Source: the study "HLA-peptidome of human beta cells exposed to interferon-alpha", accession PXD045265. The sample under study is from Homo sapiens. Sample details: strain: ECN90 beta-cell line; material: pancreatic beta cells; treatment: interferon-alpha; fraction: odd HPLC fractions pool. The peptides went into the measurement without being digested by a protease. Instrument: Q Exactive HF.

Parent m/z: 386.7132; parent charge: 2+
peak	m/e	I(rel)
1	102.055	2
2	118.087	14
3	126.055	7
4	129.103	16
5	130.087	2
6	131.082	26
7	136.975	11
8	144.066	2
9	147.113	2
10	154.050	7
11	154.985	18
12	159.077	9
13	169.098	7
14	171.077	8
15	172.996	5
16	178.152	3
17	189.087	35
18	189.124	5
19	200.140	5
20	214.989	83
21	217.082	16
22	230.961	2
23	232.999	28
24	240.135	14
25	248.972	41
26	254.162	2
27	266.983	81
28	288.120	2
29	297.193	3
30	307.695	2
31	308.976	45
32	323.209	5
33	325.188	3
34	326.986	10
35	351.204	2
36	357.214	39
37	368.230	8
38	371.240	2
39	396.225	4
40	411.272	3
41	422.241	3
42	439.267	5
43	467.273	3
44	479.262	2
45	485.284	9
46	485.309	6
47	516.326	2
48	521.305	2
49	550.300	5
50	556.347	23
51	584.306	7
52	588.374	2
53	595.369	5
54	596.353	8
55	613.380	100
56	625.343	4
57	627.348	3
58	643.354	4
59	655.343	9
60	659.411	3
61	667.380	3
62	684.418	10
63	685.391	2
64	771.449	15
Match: SEAKPAAV, probability 99%
Mods: none | Elemental formula: C33H57N9O12 | Mass error: -1.1 ppm | Bond coverage: 6 of 7 | From protein: Talin-1 (TLN1, Q9Y490) | Protein positions: 1898-1905 | Species: Homo sapiens | Observed mass: 771.412 Da
Assignments:
mz,ion
102.055,immonium E
118.087,y1
189.087,a2
189.124,y2
217.082,b2
288.120,b3
357.214,y4
485.309,y5
556.347,y6
584.306,b6
627.348,a7
655.343,b7
667.380,y7-H2O
685.391,y7